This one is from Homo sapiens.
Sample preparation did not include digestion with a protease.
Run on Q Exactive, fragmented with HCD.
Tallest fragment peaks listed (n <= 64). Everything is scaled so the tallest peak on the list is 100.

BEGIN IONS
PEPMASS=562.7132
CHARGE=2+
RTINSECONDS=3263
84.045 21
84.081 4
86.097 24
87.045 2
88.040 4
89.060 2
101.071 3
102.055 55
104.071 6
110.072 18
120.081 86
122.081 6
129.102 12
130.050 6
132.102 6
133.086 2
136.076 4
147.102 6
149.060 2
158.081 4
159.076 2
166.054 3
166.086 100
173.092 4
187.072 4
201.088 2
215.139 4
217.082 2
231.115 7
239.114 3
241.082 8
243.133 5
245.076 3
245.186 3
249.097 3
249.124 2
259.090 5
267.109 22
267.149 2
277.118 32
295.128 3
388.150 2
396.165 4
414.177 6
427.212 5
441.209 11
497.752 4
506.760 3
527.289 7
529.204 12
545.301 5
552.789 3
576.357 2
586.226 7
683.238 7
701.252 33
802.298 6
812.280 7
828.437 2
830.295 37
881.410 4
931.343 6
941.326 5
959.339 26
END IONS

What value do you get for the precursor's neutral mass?
Result 1123.412 Da; calc: (m/z − 1.00728) × 2.

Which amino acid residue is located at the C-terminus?
Phenylalanine (F).

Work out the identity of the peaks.
m/z 166.086: y(1)
m/z 295.128: y(2)
m/z 267.109: b(2)
m/z 414.177: b(3)
m/z 529.204: b(4)
m/z 586.226: b(5)
m/z 701.252: b(6)
m/z 830.295: b(7)
m/z 959.339: b(8)
m/z 277.118: y(2)-H2O
m/z 249.097: b(2)-H2O
m/z 396.165: b(3)-H2O
m/z 683.238: b(6)-H2O
m/z 812.280: b(7)-H2O
m/z 941.326: b(8)-H2O
m/z 239.114: a(2)
m/z 802.298: a(7)
m/z 931.343: a(8)
m/z 217.082: internal DE-CO
m/z 245.076: internal DE
m/z 84.045: E-H2O immonium
m/z 88.040: D immonium
m/z 102.055: E immonium
m/z 110.072: H immonium
m/z 120.081: F immonium

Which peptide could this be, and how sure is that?
HEFDGDEEF, probability 0.99

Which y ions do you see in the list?
y1 and y2.

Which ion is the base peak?
The identity of the m/z 166.086 peak is y(1): the last residue (F), charge 1+.

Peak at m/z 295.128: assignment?
The peak at m/z 295.128 comes from y(2), that is, the last 2 residues (EF), charge 1+.

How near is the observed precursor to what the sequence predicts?
The computed m/z is 562.7120; the error is therefore +2.1 ppm.